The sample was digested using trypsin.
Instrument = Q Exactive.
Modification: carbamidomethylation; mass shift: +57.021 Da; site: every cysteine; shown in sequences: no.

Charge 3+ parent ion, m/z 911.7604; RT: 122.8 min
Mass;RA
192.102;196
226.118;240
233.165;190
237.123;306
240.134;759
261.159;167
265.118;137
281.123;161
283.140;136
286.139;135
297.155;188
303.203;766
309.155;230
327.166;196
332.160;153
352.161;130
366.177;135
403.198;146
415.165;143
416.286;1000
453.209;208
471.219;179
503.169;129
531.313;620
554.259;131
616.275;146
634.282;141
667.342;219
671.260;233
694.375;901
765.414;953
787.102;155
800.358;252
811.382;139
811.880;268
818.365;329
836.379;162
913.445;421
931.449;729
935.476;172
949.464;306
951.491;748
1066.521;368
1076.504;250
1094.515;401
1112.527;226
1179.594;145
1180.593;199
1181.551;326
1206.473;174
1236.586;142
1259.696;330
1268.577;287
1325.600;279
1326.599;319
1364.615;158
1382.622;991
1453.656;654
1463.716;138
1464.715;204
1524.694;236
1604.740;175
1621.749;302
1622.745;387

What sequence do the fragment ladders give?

With a charge of 3+, the precursor at m/z 911.7604 amounts to 2732.259 Da as a neutral molecule.

y series from the C-terminal end, starting value H2O + H+ (19.018):
y 303.203: +284.185 = a gap consistent with K + R
y 416.286: +113.083 = L/I
y 531.313: +115.027 = D
y 694.375: +163.062 = Y
y 765.414: +71.039 = A
y 951.491: +186.077 = W
y 1066.521: +115.030 = D
y 1181.551: +115.030 = D
y 1268.577: +87.026 = S
y 1325.600: +57.023 = G
y 1382.622: +57.022 = G
y 1453.656: +71.034 = A
y 1524.694: +71.038 = A
y 1621.749: +97.055 = P
Final y -> MH+: 1111.52 = a gap (residues unknown)

Start at 1.007 (a proton) and follow the b series from the N-terminus:
b2 265.118: +264.111 = a gap consistent with T + Y
b 634.282: +369.164 = a gap (residues unknown)
b 836.379: +202.097 = a gap consistent with A + M, or T + T
b 949.464: +113.085 = L/I
b 1112.527: +163.063 = Y

Together the steps give (264.111 Da)(369.164 Da)(202.097 Da)LYPAAGGSDDWAYDL(284.185 Da), with each open stretch written as its mass. L = Leu or Ile.

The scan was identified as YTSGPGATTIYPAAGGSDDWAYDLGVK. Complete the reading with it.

YT weighs 264.111, for the gap of 264.111.
SGPGA weighs 369.165, for the gap of 369.164.
TT weighs 202.095, for the gap of 202.097.
GVK weighs 284.185, for the gap of 284.185.
Its calculated mass is 2732.261 Da, and the precursor gives 2732.259.

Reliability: high
Assignments: internal PGA 226.118, a2 237.123, internal PAA 240.134, b2 265.118, internal GPGA 283.140, internal DLG 286.139, internal PAAG 297.155, y3 303.203, internal PGAT 327.166, internal YPA 332.160, internal YPAA 403.198, y4 416.286, y5 531.313, b7-H2O 616.275, b7 634.282, y6 694.375, y7 765.414, y16²⁺ 811.382, y16²⁺ isotope 811.880, b9-H2O 818.365, b9 836.379, b10-H2O 931.449, b10 949.464, y8 951.491, y9 1066.521, b11-H2O 1094.515, b11 1112.527, y10 1181.551, y11 1268.577, y12 1325.600, y12 isotope 1326.599, y13-H2O 1364.615, y13 1382.622, y14 1453.656, y15 1524.694, y16 1621.749, y16 isotope 1622.745